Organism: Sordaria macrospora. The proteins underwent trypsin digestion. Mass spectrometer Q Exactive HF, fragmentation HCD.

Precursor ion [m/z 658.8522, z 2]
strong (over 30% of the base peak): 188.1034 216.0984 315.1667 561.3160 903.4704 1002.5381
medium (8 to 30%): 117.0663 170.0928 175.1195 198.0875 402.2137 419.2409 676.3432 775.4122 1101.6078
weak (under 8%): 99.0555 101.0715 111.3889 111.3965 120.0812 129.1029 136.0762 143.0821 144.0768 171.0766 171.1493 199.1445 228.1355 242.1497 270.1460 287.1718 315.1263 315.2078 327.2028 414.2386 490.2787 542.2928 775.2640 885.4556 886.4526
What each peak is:
| m/z | ion |
|---|---|
| 175.1195 | y(1) +R |
| 419.2409 | y(3) +PF |
| 490.2787 | y(4) +A |
| 561.3160 | y(5) +A |
| 676.3432 | y(6) +D |
| 775.4122 | y(7) +V |
| 903.4704 | y(8) +Q |
| 1002.5381 | y(9) +V |
| 1101.6078 | y(10) +V |
| 216.0984 | b(2) +[+57.0215]-SA |
| 315.1667 | b(3) +V |
| 414.2386 | b(4) +V |
| 542.2928 | b(5) +Q |
| 402.2137 | y(3)-NH3 |
| 885.4556 | y(8)-H2O |
| 198.0875 | b(2)-H2O |
| 117.0663 | a(1) |
| 188.1034 | a(2) |
| 287.1718 | a(3) |
| 143.0821 | internal AA |
| 171.1493 | internal VV-CO |
| 199.1445 | internal VV |
| 228.1355 | internal VQ |
| 327.2028 | internal VVQ |
| 101.0715 | imm(Q) |
| 120.0812 | imm(F) |
Possible peptides:
#1 [+57.0215]-SAVVQVDAAPFR: moderate
Measured neutral mass: 1315.690 Da